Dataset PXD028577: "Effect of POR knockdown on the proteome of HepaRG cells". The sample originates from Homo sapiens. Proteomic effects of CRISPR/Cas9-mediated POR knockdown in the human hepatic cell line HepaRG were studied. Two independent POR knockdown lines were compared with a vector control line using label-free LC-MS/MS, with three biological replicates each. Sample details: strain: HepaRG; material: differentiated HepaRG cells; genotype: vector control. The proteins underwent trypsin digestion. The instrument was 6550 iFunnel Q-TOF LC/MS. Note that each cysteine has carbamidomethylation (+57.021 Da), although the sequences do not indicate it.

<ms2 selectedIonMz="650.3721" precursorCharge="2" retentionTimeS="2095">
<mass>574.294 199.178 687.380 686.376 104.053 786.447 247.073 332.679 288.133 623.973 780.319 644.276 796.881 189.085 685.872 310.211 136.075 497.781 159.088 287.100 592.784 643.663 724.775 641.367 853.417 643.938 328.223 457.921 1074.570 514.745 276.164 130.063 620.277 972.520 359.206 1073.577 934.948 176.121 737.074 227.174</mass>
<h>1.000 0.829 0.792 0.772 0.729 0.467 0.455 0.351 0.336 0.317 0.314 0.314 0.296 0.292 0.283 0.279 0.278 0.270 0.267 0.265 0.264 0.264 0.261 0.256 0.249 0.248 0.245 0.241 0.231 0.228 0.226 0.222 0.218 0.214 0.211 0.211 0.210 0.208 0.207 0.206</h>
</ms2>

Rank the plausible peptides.
1. LLTWVIGTGSPR, probability 0.99

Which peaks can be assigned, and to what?
359.21: y3 +SPR
574.29: y6 +GTG
687.38: y7 +I
786.45: y8 +V
972.52: y9 +W
1073.58: y10 +T
227.17: b2 +LL
328.22: b3 +T
310.21: b3-H2O
199.18: a2
641.37: p-H2O(2+)